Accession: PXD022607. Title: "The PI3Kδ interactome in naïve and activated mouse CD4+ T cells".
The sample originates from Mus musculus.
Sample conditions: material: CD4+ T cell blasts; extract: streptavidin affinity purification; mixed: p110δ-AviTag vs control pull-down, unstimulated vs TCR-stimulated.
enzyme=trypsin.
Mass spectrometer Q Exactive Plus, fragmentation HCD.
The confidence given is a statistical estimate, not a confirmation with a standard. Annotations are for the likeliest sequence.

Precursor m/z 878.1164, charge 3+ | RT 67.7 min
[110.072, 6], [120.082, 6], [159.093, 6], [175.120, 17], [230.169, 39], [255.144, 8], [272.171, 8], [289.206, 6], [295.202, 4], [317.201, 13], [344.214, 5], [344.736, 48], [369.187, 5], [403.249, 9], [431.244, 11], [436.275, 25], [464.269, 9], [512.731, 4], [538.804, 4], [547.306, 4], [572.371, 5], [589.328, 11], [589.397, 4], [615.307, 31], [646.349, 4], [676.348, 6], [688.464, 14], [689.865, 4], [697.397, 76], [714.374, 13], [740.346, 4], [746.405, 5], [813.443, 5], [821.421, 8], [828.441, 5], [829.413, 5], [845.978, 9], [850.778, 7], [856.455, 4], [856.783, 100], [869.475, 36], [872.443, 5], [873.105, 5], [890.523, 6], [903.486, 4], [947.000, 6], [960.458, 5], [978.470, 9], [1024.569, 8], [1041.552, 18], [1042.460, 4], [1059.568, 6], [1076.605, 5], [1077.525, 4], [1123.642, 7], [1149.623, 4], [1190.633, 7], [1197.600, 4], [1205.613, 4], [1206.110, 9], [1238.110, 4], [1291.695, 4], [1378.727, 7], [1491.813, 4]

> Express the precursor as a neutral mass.
A neutral mass of 2631.327 Da follows from (m/z − 1.00728) × 3.

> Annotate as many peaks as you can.
y1 +R	175.12
y3 +GK[TMT6plex]	589.40
y3++	295.20
y4 +V	688.46
y4++	344.74
y6 +SD	890.52
y7 +W	1076.61
y7++	538.80
y9 +TN	1291.70
y9++	646.35
y10 +S	1378.73
y10++	689.87
y11 +L	1491.81
y11++	746.41
y15++	903.49
y16++ +S	947.00
b1 +[TMT6plex]-S	317.20
b2 +F	464.27
b4 +M[Oxidation]E	740.35
b8	1042.46
y3-NH3	572.37
y7-NH3	1059.57
b3-CH4SO	547.31
b4-CH4SO	676.35
b8-CH4SO	978.47
a1	289.21
a2	436.28
prec-CH4SO+++	856.78
prec-NH3+++	872.44
Imm-F	120.08
Imm-W	159.09
tag ion	230.17

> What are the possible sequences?
[TMT6plex]-SFM[Oxidation]ESGGTVLSTNWSDVGK[TMT6plex]R
Reliability: high
Close rivals: n/a

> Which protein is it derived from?
Protein SGT1 homolog (Sugt1, Q9CX34), residues 302 to 321.

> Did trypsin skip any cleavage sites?
1, namely after K19.

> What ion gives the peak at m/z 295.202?
The m/z 295.202 peak is y3++, meaning the last 3 residues (GKR), charge 2+.